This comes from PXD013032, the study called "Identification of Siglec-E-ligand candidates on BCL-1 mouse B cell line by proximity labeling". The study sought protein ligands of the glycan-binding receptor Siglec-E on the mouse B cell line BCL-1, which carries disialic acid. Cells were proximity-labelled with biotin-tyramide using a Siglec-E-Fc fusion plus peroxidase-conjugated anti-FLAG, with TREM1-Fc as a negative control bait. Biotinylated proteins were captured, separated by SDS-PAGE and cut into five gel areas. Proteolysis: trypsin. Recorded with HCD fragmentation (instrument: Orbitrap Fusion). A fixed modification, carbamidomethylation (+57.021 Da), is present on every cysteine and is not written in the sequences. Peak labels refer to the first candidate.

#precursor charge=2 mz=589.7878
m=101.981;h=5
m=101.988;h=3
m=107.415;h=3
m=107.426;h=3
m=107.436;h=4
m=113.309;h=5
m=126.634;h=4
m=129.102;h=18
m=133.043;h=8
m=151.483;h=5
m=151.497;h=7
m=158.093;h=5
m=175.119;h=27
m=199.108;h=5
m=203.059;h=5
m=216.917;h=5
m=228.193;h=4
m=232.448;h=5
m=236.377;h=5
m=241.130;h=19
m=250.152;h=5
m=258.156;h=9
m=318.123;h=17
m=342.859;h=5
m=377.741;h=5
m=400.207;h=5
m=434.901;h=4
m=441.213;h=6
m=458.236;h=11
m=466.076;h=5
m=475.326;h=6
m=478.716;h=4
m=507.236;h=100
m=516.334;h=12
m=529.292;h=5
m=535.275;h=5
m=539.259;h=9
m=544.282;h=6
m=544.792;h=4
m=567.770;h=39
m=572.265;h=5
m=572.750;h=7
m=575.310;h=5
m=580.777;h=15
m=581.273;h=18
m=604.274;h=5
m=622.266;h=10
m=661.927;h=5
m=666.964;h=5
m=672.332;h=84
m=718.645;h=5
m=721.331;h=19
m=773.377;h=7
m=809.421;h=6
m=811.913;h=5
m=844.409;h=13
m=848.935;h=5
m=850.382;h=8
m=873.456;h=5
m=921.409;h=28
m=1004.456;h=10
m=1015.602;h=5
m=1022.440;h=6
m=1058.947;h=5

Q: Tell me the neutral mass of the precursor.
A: Take the m/z, subtract 1.00728, multiply what remains by 2, and you get 1177.561 Da.

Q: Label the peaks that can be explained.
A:
- 175.119: y1
- 507.236: y4
- 622.266: y5
- 721.331: y6
- 921.409: y8
- 539.259: y9^2
- 258.156: b2
- 458.236: b4
- 672.332: b6
- 773.377: b7
- 844.409: b8
- 1004.456: b9
- 158.093: y1-NH3
- 318.123: y2-NH3
- 241.130: b2-NH3
- 441.213: b4-NH3
- 580.777: precursor-H2O^2
- 581.273: precursor-NH3^2
- 133.043: Imm-C(cam)

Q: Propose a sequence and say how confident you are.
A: TRAEVDTACR
Confidence in the match: high

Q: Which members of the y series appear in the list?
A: y1, y4, y5, y6, y8 and y9.

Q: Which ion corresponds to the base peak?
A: m/z 507.236 is y4: the last 4 residues (TACR), charge 1+.

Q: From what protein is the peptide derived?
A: H-2 class II histocompatibility antigen, A-D beta chain (H2-Ab1, P01921), residues 98 to 107; the same sequence is also encoded elsewhere (other genes: 2).